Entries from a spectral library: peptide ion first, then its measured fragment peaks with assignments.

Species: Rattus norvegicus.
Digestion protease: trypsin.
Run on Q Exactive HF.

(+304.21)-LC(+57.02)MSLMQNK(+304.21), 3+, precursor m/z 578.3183
110.0712 104
116.0164 54
120.0807 68
136.0756 42
149.0742 59
169.1335 30
173.1283 27
194.6474 33
201.0691 68
217.1367 36
226.0821 41
230.1701 73
232.1768 24
233.1802 61
260.1063 64 MQ internal
305.2144 231 tag ion
323.2249 45
348.2565 32
361.0997 64
388.2878 152
390.3036 61 a_1
418.2984 448 b_1
435.3247 61
440.2827 34
450.3164 22
451.3198 449 y_1
461.3040 26
465.2449 68
487.3203 79
548.3356 82 y_2-NH3
548.3737 33
550.3344 103 a_2
552.3668 29
561.3482 44
565.3629 562 y_2
576.3284 60
613.3627 27
659.3682 45
675.4110 148 y_3-H2O
676.3949 321 y_3-NH3
681.3747 76 a_3
687.3815 27
693.4214 296 y_3
704.3899 27
709.3693 372 b_3
768.4060 134 a_4
777.3887 28
778.3907 879 b_4-H2O
789.4230 33
795.3984 36
796.4011 999 b_4
807.4344 66 y_4-NH3
824.4612 144 y_4
863.4800 62
881.4904 151 a_5
891.4744 176 b_5-H2O
909.4852 470 b_5
998.5469 27
1040.5258 72 b_6
1068.6445 49
1154.7394 125
1341.7898 38
1706.9779 25
1821.0188 54
Confidence: near certain, 99%